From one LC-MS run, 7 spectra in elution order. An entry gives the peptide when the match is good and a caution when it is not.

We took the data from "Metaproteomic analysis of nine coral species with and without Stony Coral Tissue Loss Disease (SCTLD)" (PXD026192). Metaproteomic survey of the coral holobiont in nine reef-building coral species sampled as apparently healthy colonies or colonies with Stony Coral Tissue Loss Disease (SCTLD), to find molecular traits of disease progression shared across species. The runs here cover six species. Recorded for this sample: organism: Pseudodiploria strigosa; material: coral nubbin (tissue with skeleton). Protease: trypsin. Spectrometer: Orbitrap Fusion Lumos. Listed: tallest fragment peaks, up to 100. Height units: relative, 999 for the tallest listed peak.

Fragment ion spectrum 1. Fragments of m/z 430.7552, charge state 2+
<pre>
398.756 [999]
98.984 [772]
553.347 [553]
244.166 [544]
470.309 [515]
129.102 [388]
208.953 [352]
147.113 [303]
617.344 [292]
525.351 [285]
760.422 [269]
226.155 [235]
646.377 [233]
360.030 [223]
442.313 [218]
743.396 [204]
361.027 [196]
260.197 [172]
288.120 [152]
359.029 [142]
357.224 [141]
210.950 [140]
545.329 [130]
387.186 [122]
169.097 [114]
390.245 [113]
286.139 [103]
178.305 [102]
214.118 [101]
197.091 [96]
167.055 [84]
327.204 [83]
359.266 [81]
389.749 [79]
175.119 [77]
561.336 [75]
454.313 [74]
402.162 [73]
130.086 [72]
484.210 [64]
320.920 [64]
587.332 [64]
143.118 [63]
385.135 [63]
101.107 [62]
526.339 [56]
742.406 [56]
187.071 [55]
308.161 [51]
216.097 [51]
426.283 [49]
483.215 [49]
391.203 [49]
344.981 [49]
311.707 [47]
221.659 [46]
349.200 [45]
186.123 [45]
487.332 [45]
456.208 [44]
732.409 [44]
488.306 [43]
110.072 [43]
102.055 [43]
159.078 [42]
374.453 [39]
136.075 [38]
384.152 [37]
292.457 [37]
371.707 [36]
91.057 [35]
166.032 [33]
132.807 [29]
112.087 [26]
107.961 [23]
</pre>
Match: VNTGEVIK via the M+1 peak (confidence 0.90)
Peak labels: immonium K (101.11), immonium E (102.06), y1-H2O (129.10), y1-NH3 (130.09), y1 (147.11), a2 (186.12), b2-NH3 (197.09), b2 (214.12), y2 (260.20), y3 (359.27), y7-H2O 2+ (371.71), b5-H2O (483.22), y4 (488.31), y5 (545.33), y6 (646.38), y7-H2O (742.41), y7-NH3 (743.40), y7 (760.42)

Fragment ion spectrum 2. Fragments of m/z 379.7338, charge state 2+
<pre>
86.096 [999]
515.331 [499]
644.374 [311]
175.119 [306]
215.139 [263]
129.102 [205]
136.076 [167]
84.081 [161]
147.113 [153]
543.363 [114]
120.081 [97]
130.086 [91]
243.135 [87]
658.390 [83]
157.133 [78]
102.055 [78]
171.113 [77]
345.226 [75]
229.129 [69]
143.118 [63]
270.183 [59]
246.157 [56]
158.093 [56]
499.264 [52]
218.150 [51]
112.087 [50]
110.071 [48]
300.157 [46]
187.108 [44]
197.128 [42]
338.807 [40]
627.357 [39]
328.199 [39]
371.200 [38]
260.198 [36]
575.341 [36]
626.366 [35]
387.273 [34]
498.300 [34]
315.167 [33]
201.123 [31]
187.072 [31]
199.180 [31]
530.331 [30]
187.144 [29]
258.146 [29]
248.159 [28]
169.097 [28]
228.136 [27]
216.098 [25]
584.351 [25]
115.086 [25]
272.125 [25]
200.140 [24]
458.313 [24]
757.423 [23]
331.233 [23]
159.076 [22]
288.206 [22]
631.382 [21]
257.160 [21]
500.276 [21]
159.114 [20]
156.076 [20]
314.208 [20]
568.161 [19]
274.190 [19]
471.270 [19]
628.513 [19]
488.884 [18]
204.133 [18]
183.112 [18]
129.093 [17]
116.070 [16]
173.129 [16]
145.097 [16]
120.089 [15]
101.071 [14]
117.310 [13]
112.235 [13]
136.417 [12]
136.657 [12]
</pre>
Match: LEGLVAR via the M+1 peak (confidence 0.50); alternatively IEGIVAR via the M+1 peak (confidence 0.50)
The sequence fits with Ile and with Leu.
Peak labels for the first candidate: immonium L/I (86.10), immonium E (102.06), immonium R-NH3 (112.09), internal GL-CO (143.12), y1-NH3 (158.09), internal EG-CO (159.08), internal GL (171.11), y1 (175.12), internal EG (187.07), a2 (215.14), y2-NH3 (229.13), b2 (243.14), y2 (246.16), internal GLV (270.18), b3 (300.16), y3-NH3 (328.20), y3 (345.23), y4 (458.31), y5-NH3 (498.30), y5 (515.33), y6-H2O (626.37), y6 (644.37)

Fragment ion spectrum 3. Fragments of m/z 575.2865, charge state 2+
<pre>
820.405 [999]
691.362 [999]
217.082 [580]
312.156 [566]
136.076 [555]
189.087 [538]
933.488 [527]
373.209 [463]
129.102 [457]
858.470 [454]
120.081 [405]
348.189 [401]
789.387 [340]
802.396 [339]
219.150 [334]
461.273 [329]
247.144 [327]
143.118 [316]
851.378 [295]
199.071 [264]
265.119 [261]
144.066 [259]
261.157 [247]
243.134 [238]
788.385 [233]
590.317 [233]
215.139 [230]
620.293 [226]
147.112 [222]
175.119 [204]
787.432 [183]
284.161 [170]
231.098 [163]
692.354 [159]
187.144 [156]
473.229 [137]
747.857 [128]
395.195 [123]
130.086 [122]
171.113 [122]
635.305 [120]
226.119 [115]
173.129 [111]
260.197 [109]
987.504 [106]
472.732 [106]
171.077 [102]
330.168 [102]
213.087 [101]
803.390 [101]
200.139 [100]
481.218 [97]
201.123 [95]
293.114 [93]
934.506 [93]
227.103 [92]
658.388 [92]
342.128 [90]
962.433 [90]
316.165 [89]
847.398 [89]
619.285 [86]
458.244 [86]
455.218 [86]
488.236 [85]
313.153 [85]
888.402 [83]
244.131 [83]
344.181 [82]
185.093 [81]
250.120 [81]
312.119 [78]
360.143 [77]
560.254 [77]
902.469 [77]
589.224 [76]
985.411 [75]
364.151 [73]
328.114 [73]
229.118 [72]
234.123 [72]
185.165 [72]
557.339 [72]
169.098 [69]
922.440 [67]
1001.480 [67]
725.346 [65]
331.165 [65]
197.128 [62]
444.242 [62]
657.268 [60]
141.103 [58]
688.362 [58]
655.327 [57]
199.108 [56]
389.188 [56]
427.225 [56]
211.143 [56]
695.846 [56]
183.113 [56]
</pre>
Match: N[Deamidated]TLETELSNK (confidence 0.98)
Peak labels: y1-H2O (129.10), y1-NH3 (130.09), y1 (147.11), a2 (189.09), b2-H2O (199.07), b2 (217.08), y2-NH3 (244.13), y2 (261.16), b3-H2O (312.16), b3 (330.17), y3-NH3 (331.17), internal ETE-H2O (342.13), internal TLE (344.18), y3 (348.19), internal ETE (360.14), y4-NH3 (444.24), y8-H2O 2+ (458.24), y4 (461.27), internal LETE (473.23), b5 (560.25), y5 (590.32), y6 (691.36), y7-NH3 (803.39), y7 (820.41), y8 (933.49)

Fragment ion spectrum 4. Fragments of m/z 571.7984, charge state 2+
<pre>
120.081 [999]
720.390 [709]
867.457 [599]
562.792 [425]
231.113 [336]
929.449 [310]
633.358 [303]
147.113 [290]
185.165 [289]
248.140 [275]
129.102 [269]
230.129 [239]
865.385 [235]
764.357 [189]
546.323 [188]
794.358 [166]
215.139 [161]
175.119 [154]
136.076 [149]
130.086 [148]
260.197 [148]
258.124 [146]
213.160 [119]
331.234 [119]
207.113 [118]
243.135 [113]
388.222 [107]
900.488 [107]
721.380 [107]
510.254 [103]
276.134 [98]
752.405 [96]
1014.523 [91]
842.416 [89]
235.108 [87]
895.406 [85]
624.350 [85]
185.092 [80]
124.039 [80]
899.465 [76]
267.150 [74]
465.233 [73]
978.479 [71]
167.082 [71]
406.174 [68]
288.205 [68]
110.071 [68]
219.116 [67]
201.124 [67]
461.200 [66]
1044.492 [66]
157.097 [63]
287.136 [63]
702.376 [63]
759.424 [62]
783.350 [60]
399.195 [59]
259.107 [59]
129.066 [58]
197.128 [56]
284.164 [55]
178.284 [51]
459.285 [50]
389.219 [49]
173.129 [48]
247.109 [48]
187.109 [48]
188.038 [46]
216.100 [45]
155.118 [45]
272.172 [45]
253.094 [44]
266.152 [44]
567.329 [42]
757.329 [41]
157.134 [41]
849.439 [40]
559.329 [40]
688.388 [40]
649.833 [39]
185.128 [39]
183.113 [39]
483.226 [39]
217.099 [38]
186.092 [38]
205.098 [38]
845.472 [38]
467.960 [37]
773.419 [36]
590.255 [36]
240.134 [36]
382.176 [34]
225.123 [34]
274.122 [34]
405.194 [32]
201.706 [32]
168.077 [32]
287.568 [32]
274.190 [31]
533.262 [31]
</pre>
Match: QFFSSSQALK (confidence 0.99)
Peak labels: immonium F (120.08), y1-H2O (129.10), y1-NH3 (130.09), y1 (147.11), internal AL-CO (157.13), internal AL (185.13), internal FS-CO (207.11), internal SQ (216.10), internal FS-H2O (217.10), internal FS (235.11), a2 (248.14), b2-H2O (258.12), b2-NH3 (259.11), y2 (260.20), b2 (276.13), internal SQA (287.14), y3 (331.23), internal FFS (382.18), b3-H2O (405.19), b3-NH3 (406.17), y5 (546.32), precursor-H2O 2+ (562.79), y6 (633.36), y7-H2O (702.38), y7 (720.39), y8-H2O (849.44), b8-H2O (865.39), y8 (867.46), b9-H2O (978.48), y9 (1014.52)

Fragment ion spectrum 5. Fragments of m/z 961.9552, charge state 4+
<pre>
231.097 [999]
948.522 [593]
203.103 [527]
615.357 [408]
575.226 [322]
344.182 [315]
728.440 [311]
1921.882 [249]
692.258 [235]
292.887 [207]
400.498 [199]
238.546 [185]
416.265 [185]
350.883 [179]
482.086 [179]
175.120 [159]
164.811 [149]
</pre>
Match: TELVDGSYYSQTHNIQDDPASPNM[Oxidation]SQGYLAQVAAR via the M+2 peak (confidence 0.25); alternatively TELVDGSYYSQTHNIQDDPASPNM[Oxidation]SQGYIAQVAAR via the M+2 peak (confidence 0.25); alternatively other (confidence 0.50)
The sequence fits with Ile and with Leu.
Peak labels for the first candidate: y1 (175.12), a2 (203.10), b2 (231.10), b3 (344.18), y4 (416.27), y6 (615.36), y7 (728.44), y9 (948.52), precursor 2+ (1921.88)

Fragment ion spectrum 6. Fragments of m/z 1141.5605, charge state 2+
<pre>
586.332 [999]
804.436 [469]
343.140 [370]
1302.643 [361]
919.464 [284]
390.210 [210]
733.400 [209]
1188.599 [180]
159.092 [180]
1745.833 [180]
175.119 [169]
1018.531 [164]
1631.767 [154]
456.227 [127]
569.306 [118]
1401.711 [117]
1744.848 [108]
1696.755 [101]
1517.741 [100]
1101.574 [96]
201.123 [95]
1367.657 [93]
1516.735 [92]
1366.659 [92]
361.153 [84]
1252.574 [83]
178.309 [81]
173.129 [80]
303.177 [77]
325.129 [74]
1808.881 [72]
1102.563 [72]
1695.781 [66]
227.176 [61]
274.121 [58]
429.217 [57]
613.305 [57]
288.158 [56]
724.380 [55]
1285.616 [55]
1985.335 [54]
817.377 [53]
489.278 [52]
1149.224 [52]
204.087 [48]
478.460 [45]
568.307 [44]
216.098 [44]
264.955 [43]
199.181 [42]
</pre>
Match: WSSILDDVNTMVDAFPVSQR via the M+2 peak (confidence 0.98)
Peak labels: immonium W (159.09), internal SI-CO (173.13), y1 (175.12), internal IL-CO (199.18), internal SI (201.12), internal NT (216.10), internal IL (227.18), b2 (274.12), internal SSI (288.16), y2 (303.18), b3-H2O (343.14), b3 (361.15), y3 (390.21), b4-H2O (456.23), y4 (489.28), b5-H2O (569.31), y5 (586.33), y6 (733.40), y7 (804.44), b7 (817.38), y8 (919.46), y9 (1018.53)

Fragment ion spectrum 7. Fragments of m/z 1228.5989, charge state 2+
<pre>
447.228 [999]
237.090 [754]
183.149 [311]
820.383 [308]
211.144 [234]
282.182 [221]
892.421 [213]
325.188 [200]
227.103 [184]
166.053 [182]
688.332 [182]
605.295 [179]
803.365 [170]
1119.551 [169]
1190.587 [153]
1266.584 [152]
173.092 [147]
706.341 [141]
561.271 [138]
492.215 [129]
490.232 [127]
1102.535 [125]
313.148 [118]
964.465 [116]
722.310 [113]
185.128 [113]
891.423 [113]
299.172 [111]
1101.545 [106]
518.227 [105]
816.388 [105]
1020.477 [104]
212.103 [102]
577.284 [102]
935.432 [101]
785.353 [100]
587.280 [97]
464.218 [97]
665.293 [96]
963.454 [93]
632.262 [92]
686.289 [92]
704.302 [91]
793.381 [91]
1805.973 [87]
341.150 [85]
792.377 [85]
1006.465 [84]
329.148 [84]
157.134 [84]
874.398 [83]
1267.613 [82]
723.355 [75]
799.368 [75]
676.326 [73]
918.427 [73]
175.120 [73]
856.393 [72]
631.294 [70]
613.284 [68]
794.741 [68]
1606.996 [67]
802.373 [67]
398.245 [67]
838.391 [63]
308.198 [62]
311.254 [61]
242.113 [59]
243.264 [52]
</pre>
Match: AINPESGFFGVAPGSSYLTNPIAM[Oxidation] (confidence 0.90)
Peak labels: a2 (157.13), y1 (166.05), y2-CH4SO (173.09), b2 (185.13), y2 (237.09), internal PGS (242.11), internal PIA (282.18), b3 (299.17), internal INP (325.19), internal PGSS (329.15), y4 (447.23), internal PESGF (518.23), y5 (561.27), internal PGSSYL (605.30), internal PESGFF (665.29), b8-NH3 (799.37), b8 (816.39), b9 (963.45), b10 (1020.48), b11-H2O (1101.55), b11 (1119.55), b12 (1190.59)